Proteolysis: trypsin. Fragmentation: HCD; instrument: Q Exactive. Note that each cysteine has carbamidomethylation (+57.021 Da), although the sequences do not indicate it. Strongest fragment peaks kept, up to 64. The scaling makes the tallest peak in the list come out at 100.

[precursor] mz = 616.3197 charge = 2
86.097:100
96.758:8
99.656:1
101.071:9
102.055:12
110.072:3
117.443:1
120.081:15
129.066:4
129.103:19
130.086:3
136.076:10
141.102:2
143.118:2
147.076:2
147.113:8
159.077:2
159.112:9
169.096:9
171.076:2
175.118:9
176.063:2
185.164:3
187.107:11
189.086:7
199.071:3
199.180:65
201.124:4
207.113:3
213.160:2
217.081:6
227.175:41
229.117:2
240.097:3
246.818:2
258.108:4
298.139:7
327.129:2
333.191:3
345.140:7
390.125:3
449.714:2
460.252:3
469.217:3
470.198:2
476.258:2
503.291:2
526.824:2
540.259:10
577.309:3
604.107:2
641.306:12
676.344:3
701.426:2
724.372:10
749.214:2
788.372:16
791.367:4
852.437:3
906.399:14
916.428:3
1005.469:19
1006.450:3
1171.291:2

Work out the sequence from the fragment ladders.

A precursor at m/z 616.3197 with charge 2+ means a neutral mass of 1230.625 Da.

With water plus a proton (19.018) as the starting point, the y ladder from the C-terminus reads:
y1 147.113: +128.095 = K
y2 333.191: +186.078 = W
y 676.344: +343.153 = an unassigned stretch
y 791.367: +115.023 = D
y 906.399: +115.032 = D
y 1005.469: +99.070 = V
MH+ - last y ion: 226.16 = possibly L/I + L/I

Combined: <gap 226.16>VDD<gap 343.153>WK. These steps give only the mass of each gap.

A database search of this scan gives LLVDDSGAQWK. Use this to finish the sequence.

226.16 Da is LL, whose residues add up to 226.168.
343.153 Da is SGAQ, whose residues add up to 343.149.
Calculated mass 1230.624 Da; observed 1230.625 Da.

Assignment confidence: 99%
Peak labels:
147.113: y1 +K
333.191: y2 +W
676.344: y6
791.367: y7 +D
906.399: y8 +D
1005.469: y9 +V
227.175: b2 +LL
129.103: y1-H2O
130.086: y1-NH3
199.180: a2
129.066: GA internal
185.164: LV-CO internal
213.160: LV internal
86.097: immonium L/I
101.071: immonium Q
Probable second peptide in the scan: VSEQFTAM[Oxidation]FR (2+), giving y1 175.118, b2 187.107, y4 540.259, y5 641.306, y6 788.372, y7 916.428